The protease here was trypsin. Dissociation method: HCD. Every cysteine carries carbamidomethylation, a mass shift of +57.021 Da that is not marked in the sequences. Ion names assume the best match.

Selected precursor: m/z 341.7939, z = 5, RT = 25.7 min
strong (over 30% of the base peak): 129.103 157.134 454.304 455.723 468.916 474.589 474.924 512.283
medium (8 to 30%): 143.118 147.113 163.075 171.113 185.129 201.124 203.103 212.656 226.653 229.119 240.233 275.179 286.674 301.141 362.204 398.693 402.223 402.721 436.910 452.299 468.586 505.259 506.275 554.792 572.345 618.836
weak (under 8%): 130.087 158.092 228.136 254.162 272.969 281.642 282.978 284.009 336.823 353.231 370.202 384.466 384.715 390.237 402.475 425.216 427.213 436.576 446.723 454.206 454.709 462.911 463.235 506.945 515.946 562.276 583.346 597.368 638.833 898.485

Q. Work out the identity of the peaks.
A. y1 (147.11) | y3 (390.24) | y4 (505.26) | y5 (562.28) | y5^2 (281.64) | y8^2 (427.21) | y9^2 (455.72) | y11^2 (554.79) | y11^3 (370.20) | y12^2 (618.84) | y13^3 (436.58) | y14^3 (474.59) | y15^3 (512.28) | b2 (171.11) | b6 (597.37) | b12^2 (572.35) | y1-H2O (129.10) | y1-NH3 (130.09) | y9-H2O^2 (446.72) | a2 (143.12) | y14^3 13C (474.92)

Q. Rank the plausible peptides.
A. VALNAKVVGGPHGDKDK
Confidence: confident

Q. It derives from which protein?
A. BTB/POZ domain-containing protein KCTD3 (KCTD3, Q9Y597), residues 232 to 248.

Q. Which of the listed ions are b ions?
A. b2, b6 and b12.